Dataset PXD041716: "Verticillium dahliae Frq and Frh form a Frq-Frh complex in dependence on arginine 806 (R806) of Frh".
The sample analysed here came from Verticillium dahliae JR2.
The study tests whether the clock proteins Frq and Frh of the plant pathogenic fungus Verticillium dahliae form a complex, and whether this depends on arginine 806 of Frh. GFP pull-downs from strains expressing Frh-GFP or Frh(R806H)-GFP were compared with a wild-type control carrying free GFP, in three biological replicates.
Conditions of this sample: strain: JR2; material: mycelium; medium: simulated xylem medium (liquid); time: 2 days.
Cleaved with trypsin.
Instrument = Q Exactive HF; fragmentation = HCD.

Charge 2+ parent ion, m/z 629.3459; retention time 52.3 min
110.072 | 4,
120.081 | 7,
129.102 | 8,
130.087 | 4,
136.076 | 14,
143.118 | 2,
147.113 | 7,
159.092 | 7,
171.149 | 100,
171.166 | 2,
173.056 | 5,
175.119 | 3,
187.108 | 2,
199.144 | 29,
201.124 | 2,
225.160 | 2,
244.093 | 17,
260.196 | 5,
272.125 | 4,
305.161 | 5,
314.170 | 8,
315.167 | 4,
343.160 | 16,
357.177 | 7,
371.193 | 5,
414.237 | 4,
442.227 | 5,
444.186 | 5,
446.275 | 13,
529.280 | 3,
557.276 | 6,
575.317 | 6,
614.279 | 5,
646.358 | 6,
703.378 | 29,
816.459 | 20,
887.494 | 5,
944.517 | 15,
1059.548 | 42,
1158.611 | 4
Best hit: VVDGAIGAEWLK
Certainty: 0.99
Competing matches: n/a
Elemental formula: C58H92N14O17
Calculated monoisotopic mass: 1256.6765 Da
Precursor mass error: +0.6 ppm
Backbone bonds with an ion: 11 of 11
Measured neutral mass: 1256.677 Da
Residues the ladder does not order: none
Assigned peaks: 147.113 -> y1 | 260.196 -> y2 | 446.275 -> y3 | 575.317 -> y4 | 646.358 -> y5 | 703.378 -> y6 | 816.459 -> y7 | 887.494 -> y8 | 944.517 -> y9 | 1059.548 -> y10 | 1158.611 -> y11 | 199.144 -> b2 | 314.170 -> b3 | 371.193 -> b4 | 442.227 -> b5 | 129.102 -> y1-18 | 130.087 -> y1-17 | 171.149 -> a2 | 414.237 -> a5 | 173.056 -> internal-DG | 244.093 -> internal-DGA | 272.125 -> internal-VDG | 343.160 -> internal-VDGA | 357.177 -> internal-DGAI | 444.186 -> internal-GAEW | 159.092 -> imm(W)